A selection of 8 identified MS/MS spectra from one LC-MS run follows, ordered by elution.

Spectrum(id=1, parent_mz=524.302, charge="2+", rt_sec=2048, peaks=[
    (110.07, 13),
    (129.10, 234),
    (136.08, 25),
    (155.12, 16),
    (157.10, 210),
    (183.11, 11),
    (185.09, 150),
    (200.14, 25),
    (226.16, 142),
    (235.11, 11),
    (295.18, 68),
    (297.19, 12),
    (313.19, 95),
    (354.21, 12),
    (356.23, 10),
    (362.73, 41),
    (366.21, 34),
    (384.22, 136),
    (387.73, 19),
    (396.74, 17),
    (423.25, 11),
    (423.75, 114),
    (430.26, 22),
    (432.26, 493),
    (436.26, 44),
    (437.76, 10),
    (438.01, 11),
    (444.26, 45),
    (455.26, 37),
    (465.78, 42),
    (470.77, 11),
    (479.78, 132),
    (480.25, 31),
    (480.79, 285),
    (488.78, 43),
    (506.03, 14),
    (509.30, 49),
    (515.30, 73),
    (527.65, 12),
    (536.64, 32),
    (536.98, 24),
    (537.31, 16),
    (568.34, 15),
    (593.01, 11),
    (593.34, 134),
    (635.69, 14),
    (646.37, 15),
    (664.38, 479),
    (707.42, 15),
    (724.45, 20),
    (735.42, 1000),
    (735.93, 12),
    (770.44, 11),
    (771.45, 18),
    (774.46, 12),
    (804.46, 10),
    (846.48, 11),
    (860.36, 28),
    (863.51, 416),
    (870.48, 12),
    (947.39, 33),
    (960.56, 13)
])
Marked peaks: {"480.25": "y4", "593.34": "y5 +L", "664.38": "y6 +A", "735.42": "y7 +A", "863.51": "y8 +K", "432.26": "y8 2+", "960.56": "y9 +P", "480.79": "y9 2+", "185.09": "b2 +SP", "313.19": "b3 +K", "384.22": "b4 +A", "455.26": "b5 +A", "568.34": "b6 +L", "724.45": "b7 +R", "362.73": "b7 2+", "444.26": "b8 2+ +Y", "479.78": "b9 2+ +A", "846.48": "y8-NH3", "423.75": "y8-NH3 2+", "295.18": "b3-H2O", "366.21": "b4-H2O", "707.42": "b7-NH3", "354.21": "b7-NH3 2+", "870.48": "b8-NH3", "470.77": "b9-H2O 2+", "157.10": "a2", "356.23": "a4", "515.30": "p-H2O 2+", "200.14": "internal-KA", "226.16": "internal-PK", "235.11": "internal-YA", "297.19": "internal-PKA", "136.08": "imm. Y"}
Assignment: SPKAALRYAA (99%)
Theoretical neutral mass: 1046.5873 Da
Explained intensity: 84%

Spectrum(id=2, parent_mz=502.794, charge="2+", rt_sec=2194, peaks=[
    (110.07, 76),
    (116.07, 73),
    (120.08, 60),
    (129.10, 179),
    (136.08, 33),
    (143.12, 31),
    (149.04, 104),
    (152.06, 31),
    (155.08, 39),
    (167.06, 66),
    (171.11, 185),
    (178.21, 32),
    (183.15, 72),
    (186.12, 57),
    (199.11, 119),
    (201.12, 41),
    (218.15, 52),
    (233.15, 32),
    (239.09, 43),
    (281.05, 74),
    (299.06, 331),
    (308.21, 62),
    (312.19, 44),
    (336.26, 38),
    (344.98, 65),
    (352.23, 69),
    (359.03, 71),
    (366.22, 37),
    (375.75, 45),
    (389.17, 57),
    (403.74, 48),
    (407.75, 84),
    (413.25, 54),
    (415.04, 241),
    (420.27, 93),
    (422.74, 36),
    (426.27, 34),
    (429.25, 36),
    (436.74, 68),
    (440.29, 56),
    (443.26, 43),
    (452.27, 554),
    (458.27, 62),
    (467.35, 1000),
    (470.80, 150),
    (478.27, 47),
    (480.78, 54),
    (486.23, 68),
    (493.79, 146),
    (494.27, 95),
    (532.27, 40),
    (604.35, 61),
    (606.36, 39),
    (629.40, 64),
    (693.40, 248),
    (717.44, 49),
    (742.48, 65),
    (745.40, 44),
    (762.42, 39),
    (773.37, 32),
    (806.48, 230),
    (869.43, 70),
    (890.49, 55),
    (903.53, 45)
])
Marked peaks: {"218.15": "y2 +KA", "478.27": "y4 +LM[Oxidation]", "606.36": "y5 +K", "693.40": "y6 +S", "806.48": "y7 +L", "403.74": "y7 2+", "903.53": "y8 +P", "452.27": "y8 2+", "199.11": "b2 +TP", "312.19": "b3 +L", "458.27": "b8 2+", "201.12": "y2-NH3", "629.40": "y6-CH4SO", "742.48": "y7-CH4SO", "420.27": "y8-CH4SO 2+", "443.26": "y8-H2O 2+", "171.11": "a2", "470.80": "p-CH4SO 2+", "493.79": "p-H2O 2+", "426.27": "internal-PLSK"}
Assignment: TPLSKLM[Oxidation]KA (99%)
Theoretical neutral mass: 1003.5736 Da
Explained intensity: 37%

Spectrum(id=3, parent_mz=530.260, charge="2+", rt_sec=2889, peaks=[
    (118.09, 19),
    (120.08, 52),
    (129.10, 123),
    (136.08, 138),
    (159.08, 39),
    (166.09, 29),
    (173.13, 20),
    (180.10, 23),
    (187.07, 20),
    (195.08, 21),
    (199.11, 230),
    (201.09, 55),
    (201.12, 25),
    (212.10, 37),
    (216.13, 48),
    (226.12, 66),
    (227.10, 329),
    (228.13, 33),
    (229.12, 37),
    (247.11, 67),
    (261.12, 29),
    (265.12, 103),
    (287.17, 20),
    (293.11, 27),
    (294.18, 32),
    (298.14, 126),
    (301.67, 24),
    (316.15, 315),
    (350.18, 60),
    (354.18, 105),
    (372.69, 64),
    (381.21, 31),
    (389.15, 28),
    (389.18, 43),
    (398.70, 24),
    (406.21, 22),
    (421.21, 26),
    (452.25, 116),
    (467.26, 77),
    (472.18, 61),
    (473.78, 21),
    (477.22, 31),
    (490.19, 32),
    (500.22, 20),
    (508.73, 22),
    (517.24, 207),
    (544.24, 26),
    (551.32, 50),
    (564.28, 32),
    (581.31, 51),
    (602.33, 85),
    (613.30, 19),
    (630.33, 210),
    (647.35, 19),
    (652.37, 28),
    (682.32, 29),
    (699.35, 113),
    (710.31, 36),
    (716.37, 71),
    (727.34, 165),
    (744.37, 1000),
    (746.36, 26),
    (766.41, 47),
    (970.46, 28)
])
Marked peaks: {"316.15": "y3 +PEA", "261.12": "b2 +YP", "389.18": "b3 +Q", "517.24": "b4 +Q", "630.33": "b5 +L", "744.37": "b6 +N", "970.46": "b8 +PE", "201.09": "y2-H2O", "298.14": "y3-H2O", "500.22": "b4-NH3", "613.30": "b5-NH3", "727.34": "b6-NH3", "602.33": "a5", "716.37": "a6", "199.11": "internal-PE-CO", "212.10": "internal-NP", "226.12": "internal-PQ", "227.10": "internal-PE", "228.13": "internal-LN", "354.18": "internal-PQQ", "467.26": "internal-PQQL", "581.31": "internal-PQQLN", "136.08": "imm. Y"}
Assignment: YPQQLNPEA (98%)
Theoretical neutral mass: 1058.5033 Da
Explained intensity: 67%

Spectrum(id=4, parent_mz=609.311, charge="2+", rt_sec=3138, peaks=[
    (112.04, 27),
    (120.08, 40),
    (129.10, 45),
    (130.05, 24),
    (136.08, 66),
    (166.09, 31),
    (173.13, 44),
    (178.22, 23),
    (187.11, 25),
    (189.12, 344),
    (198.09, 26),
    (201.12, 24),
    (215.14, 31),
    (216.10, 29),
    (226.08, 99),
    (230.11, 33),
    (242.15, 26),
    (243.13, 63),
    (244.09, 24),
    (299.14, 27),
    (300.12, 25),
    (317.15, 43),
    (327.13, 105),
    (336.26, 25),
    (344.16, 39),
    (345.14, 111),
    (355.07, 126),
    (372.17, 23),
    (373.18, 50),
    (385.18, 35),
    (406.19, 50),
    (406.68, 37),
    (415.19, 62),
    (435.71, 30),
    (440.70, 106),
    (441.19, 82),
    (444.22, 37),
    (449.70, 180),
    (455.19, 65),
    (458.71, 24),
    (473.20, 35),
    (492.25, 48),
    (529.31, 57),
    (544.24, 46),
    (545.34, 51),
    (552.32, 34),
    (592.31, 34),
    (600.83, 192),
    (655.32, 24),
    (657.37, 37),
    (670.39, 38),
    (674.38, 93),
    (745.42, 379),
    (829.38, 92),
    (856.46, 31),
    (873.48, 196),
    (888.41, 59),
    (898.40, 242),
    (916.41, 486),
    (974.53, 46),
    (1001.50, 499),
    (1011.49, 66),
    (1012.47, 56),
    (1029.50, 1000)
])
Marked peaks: {"189.12": "y2 +IG", "545.34": "y5 +RSI", "674.38": "y6 +E", "745.42": "y7 +A", "873.48": "y8 +Q", "974.53": "y9 +T", "130.05": "b1 +[Acetyl]-S", "244.09": "b2 +N", "345.14": "b3 +T", "473.20": "b4 +Q", "544.24": "b5 +A", "829.38": "b7 +ER", "415.19": "b7 2+", "916.41": "b8 +S", "458.71": "b8 2+", "1029.50": "b9 +I", "856.46": "y8-NH3", "226.08": "b2-H2O", "327.13": "b3-H2O", "455.19": "b4-H2O", "406.19": "b7-H2O 2+", "406.68": "b7-NH3 2+", "898.40": "b8-H2O", "449.70": "b8-H2O 2+", "1011.49": "b9-H2O", "1012.47": "b9-NH3", "216.10": "a2", "317.15": "a3", "888.41": "a8", "1001.50": "a9", "173.13": "internal-SI-CO", "201.12": "internal-SI", "230.11": "internal-TQ", "344.16": "internal-NTQ", "373.18": "internal-ERS", "444.22": "internal-AERS"}
Assignment: [Acetyl]-SNTQAERSIIG (99%)
Theoretical neutral mass: 1216.6048 Da
Explained intensity: 78%

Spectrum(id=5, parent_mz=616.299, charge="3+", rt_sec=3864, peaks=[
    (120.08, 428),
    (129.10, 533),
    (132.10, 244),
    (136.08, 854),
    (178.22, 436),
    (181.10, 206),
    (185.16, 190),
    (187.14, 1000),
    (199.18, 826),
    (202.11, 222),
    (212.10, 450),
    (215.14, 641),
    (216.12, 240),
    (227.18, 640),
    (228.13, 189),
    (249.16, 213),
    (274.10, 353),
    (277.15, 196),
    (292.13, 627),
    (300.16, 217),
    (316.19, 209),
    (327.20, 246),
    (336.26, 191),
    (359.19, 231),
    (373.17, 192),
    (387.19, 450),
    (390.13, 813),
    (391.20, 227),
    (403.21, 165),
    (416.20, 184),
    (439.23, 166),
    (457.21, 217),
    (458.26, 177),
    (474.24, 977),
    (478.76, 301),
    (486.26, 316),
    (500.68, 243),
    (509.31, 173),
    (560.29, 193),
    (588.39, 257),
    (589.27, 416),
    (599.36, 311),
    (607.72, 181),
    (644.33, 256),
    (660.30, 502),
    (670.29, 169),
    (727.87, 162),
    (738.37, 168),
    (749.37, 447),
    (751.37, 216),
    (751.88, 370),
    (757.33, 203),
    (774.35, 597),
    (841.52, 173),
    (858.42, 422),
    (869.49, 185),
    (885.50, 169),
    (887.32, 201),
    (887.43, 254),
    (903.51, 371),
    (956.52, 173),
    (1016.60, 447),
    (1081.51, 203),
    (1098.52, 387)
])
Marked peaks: {"474.24": "y4", "589.27": "y5 +D", "660.30": "y6 +A", "774.35": "y7 +N", "887.43": "y8 +L", "1098.52": "y10 +PN", "292.13": "b2 +YQ", "391.20": "b3 +V", "749.37": "b6 +LNM", "457.21": "y4-NH3", "757.33": "y7-NH3", "1081.51": "y10-NH3", "327.20": "internal-VLN", "439.23": "internal-PNLN", "136.08": "imm. Y"}
Assignment: YQVLNMPNLNADQRNG (99%)
Theoretical neutral mass: 1845.8792 Da
Explained intensity: 29%

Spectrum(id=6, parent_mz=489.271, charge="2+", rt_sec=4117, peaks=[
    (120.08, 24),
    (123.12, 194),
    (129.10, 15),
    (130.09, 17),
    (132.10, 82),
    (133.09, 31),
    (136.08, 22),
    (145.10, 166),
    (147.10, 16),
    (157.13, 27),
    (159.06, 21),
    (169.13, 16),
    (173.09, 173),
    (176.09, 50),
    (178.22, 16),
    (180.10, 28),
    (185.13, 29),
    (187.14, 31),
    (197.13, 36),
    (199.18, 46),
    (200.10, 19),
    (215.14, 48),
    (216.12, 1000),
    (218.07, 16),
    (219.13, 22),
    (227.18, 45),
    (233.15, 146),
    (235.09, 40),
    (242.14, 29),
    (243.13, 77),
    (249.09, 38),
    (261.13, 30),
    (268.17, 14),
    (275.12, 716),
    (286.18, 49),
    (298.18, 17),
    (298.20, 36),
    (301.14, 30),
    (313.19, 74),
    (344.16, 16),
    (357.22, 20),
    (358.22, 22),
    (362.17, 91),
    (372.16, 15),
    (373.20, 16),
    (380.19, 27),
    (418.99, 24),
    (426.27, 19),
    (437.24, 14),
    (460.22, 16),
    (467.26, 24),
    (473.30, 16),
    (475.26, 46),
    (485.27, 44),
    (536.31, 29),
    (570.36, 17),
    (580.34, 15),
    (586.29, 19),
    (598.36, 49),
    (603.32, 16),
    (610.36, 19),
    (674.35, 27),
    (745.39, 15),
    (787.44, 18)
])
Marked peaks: {"132.10": "y1 +I", "233.15": "y2 +T", "380.19": "y3 +M[Oxidation]", "173.09": "b2 +TA", "286.18": "b3 +L", "357.22": "b4 +A", "485.27": "b5 +Q", "598.36": "b6 +I", "745.39": "b7 +M[Oxidation]", "215.14": "y2-H2O", "362.17": "y3-H2O", "475.26": "y4-H2O", "603.32": "y5-H2O", "674.35": "y6-H2O", "787.44": "y7-H2O", "268.17": "b3-H2O", "467.26": "b5-H2O", "580.34": "b6-H2O", "145.10": "a2", "570.36": "a6", "313.19": "internal-LAQ", "426.27": "internal-LAQI", "460.22": "internal-AQIM[Oxidation]"}
Assignment: TALAQIM[Oxidation]TI (99%)
Theoretical neutral mass: 976.5263 Da
Explained intensity: 29%

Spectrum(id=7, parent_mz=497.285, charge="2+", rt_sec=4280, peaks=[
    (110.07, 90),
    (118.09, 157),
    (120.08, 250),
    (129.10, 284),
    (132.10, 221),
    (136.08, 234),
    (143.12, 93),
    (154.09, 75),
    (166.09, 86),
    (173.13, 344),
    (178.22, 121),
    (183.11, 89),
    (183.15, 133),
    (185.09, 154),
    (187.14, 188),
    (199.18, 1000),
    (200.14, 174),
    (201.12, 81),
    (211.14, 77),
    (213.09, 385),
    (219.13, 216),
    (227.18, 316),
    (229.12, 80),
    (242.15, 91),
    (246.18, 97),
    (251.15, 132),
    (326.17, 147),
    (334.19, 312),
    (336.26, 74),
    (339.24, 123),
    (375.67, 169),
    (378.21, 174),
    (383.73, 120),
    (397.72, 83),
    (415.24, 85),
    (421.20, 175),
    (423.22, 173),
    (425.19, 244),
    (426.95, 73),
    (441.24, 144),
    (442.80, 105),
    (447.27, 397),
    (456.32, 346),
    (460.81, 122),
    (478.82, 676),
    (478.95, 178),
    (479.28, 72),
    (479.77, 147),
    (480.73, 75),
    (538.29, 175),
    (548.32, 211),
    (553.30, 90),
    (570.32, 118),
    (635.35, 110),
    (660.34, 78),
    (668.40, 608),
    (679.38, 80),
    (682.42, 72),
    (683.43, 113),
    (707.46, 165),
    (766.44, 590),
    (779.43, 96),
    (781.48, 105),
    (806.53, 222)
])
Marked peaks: {"118.09": "y1 +V", "246.18": "y2 +K", "456.32": "y4 +PL", "668.40": "y6 +PD", "781.48": "y7 +L", "213.09": "b2 +DP", "326.17": "b3 +L", "423.22": "b4 +P", "185.09": "a2"}
Assignment: DPLPDPLKV (99%)
Theoretical neutral mass: 992.5542 Da
Explained intensity: 18%

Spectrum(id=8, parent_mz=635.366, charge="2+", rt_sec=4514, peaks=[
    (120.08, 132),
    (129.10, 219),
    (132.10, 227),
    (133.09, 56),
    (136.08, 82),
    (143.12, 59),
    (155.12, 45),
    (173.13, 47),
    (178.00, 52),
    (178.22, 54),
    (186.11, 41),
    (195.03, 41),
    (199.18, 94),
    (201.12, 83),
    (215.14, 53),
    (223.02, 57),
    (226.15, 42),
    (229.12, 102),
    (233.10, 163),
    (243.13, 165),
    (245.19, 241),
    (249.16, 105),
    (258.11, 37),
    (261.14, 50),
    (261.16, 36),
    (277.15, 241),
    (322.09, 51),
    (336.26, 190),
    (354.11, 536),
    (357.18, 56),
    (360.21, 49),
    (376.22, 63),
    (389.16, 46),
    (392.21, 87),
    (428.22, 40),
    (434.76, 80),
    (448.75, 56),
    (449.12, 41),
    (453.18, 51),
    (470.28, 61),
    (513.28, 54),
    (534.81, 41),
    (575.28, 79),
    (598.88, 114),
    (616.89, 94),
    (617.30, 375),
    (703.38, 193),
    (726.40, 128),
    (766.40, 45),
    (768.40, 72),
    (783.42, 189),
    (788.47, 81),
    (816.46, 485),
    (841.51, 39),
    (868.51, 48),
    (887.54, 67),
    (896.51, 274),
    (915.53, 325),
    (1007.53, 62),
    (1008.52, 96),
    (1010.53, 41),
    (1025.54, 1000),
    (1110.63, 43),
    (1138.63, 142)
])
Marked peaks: {"132.10": "y1 +L", "245.19": "y2 +L", "226.15": "b2 +KP", "470.28": "b4 +ML", "726.40": "b6 +QQ", "783.42": "b7 +G", "392.21": "b7 2+", "896.51": "b8 +I", "448.75": "b8 2+", "1025.54": "b9 +E", "513.28": "b9 2+", "1138.63": "b10 +L", "766.40": "b7-NH3", "1007.53": "b9-H2O", "1008.52": "b9-NH3", "868.51": "a8", "1110.63": "a10", "428.22": "internal-QGIE"}
Assignment: KPMLQQGIELL (99%)
Theoretical neutral mass: 1268.7162 Da
Explained intensity: 35%

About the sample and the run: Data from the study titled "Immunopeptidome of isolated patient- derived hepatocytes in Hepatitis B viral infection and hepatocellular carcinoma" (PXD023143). Sample organism: Homo sapiens. Recorded for this sample: extract: HLA-I bound peptides (immunoprecipitation). The workflow contained no protease digestion step. Measured on Orbitrap Fusion Lumos (HCD).